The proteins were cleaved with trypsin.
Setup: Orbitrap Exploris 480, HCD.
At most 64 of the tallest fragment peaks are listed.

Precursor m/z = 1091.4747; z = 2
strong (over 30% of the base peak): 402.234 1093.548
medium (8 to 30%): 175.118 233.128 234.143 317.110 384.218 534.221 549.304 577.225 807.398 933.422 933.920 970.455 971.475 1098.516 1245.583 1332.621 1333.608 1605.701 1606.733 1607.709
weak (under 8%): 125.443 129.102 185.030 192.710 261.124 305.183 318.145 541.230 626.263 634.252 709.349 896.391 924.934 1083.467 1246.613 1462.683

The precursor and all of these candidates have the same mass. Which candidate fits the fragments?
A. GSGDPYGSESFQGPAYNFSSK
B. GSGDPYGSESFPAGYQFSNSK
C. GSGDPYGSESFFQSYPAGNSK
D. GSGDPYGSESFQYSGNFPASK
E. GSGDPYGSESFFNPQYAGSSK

D
b and y ions matched to peaks: 10 for A, 9 for B, 9 for C, 14 for D and 9 for E.

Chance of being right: 0.99
Labelled peaks:
mz,ion
234.143,y2 +SK
305.183,y3 +A
402.234,y4 +P
549.304,y5 +F
807.398,y8 +SGN
970.455,y9 +Y
1098.516,y10 +Q
1245.583,y11 +F
1332.621,y12 +S
1605.701,y15 +GSE
933.422,y17(2+) +PY
317.110,b4
577.225,b6 +PY
634.252,b7 +G
129.102,y1-H2O
384.218,y4-H2O
233.128,int PY-CO
261.124,int PY
318.145,int PYG
534.221,int PYGSE
933.920,y17(2+) M+1